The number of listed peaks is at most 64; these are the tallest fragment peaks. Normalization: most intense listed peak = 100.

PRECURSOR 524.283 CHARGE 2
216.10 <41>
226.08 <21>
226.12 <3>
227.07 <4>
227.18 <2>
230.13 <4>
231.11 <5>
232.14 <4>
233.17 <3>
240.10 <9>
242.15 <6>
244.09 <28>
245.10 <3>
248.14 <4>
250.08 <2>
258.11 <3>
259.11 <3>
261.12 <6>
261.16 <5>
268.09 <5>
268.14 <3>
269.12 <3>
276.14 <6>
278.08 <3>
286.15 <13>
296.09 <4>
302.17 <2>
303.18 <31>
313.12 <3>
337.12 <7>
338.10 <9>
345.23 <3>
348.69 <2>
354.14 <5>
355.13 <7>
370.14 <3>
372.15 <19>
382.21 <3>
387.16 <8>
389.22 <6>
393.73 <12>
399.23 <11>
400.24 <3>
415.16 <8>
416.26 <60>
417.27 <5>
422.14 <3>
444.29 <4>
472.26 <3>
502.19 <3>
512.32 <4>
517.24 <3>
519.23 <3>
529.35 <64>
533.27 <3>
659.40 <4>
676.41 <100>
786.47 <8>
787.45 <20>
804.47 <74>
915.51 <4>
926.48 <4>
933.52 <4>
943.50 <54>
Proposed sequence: NEQFLLQR
Est. probability: 0.99
Not ruled out: none found
Modifications: none
Matched intensity: 71%
Bonds covered: 6 of 7
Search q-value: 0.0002
Measured neutral mass: 1046.551 Da
Specificity: one end was not made by the enzyme
Peak labels:
216.10 <41> a2
226.08 <21> b2-H2O
226.12 <3> ?
227.07 <4> b2-NH3
227.18 <2> ?
230.13 <4> ?
231.11 <5> ?
232.14 <4> ?
233.17 <3> ?
240.10 <9> ?
242.15 <6> internal LQ
244.09 <28> b2
245.10 <3> ?
248.14 <4> ?
250.08 <2> ?
258.11 <3> internal EQ
259.11 <3> ?
261.12 <6> ?
261.16 <5> internal FL
268.09 <5> ?
268.14 <3> ?
269.12 <3> ?
276.14 <6> ?
278.08 <3> ?
286.15 <13> y2-NH3
296.09 <4> ?
302.17 <2> ?
303.18 <31> y2
313.12 <3> ?
337.12 <7> ?
338.10 <9> ?
345.23 <3> ?
348.69 <2> ?
354.14 <5> b3-H2O
355.13 <7> b3-NH3
370.14 <3> ?
372.15 <19> b3
382.21 <3> ?
387.16 <8> ?
389.22 <6> internal QFL
393.73 <12> ?
399.23 <11> y3-NH3
400.24 <3> ?
415.16 <8> ?
416.26 <60> y3
417.27 <5> ?
422.14 <3> ?
444.29 <4> ?
472.26 <3> ?
502.19 <3> b4-NH3
512.32 <4> y4-NH3
517.24 <3> ?
519.23 <3> b4
529.35 <64> y4
533.27 <3> ?
659.40 <4> y5-NH3
676.41 <100> y5
786.47 <8> ?
787.45 <20> y6-NH3
804.47 <74> y6
915.51 <4> y7-H2O
926.48 <4> ?
933.52 <4> y7
943.50 <54> ?

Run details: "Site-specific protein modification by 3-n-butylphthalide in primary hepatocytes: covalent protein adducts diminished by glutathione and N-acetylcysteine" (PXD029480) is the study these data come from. Organism of origin: Rattus norvegicus. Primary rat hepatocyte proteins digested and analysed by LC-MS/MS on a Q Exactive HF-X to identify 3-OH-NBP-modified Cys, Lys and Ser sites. The sample was digested using trypsin. Recorded on Q Exactive HF-X.